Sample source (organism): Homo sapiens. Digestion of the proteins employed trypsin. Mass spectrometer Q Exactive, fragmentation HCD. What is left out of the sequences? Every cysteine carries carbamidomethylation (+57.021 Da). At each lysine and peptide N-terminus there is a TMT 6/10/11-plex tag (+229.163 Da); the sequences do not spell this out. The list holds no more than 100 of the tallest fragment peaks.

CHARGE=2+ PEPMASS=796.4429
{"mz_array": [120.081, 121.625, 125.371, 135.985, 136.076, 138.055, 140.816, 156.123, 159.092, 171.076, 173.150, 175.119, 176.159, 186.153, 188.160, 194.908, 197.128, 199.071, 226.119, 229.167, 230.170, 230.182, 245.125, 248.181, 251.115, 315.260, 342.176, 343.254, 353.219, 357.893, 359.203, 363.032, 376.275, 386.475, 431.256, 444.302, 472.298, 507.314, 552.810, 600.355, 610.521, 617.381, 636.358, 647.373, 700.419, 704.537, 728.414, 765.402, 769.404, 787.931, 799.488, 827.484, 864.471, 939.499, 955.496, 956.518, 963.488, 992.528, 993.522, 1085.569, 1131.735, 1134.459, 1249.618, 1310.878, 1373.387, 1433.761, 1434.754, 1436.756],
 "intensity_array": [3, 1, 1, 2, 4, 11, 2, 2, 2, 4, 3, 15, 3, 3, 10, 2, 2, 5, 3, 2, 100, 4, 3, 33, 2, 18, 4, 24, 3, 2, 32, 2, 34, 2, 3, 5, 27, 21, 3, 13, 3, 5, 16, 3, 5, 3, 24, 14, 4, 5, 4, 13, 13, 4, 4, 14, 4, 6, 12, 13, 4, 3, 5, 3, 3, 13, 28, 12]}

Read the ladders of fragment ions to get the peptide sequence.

Precursor neutral mass is 1590.871 Da (m/z 796.4429, charge state 2+).

y series (read from the C-terminus; start 19.018, water plus a proton):
y1 376.275: +357.257 = K(+229.16)
y2 507.314: +131.039 = M
y3 636.358: +129.044 = E
y4 765.402: +129.044 = E
y5 864.471: +99.069 = V
y6 992.528: +128.057 = Q
y8 1249.618: +257.090 = possibly C(+57.02) + P, or E + Q
Gap from the last y ion to MH+: 342.26 = L/I with the terminal +229.16

The b ions, taken from the N-terminus, build up from a proton (1.007):
b1 343.254: +342.247 = L/I with the terminal +229.16
b2 472.298: +129.044 = E
b3 600.355: +128.057 = Q
b4 728.414: +128.059 = Q
b5 827.484: +99.070 = V
b6 956.518: +129.034 = E
b7 1085.569: +129.051 = E
From the final b ion to the full peptide (MH+, water subtracted): 488.30 = possibly K(+229.16) + M

The matched peptide is LEQQVEEMK, calculated mass 1590.869 Da. Telling L from I takes more than these masses.

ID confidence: 99%
Peak labels:
  230.170 intact tag
  315.260 a1+
  343.254 b1+
  376.275 y1+
  444.302 a2+
  472.298 b2+
  507.314 y2+
  600.355 b3+
  636.358 y3+
  700.419 a4+
  728.414 b4+
  765.402 y4+
  787.931 prec-NH3++
  799.488 a5+
  827.484 b5+
  864.471 y5+
  939.499 b6-NH3+
  956.518 b6+
  992.528 y6+
  1085.569 b7+
  1249.618 y8+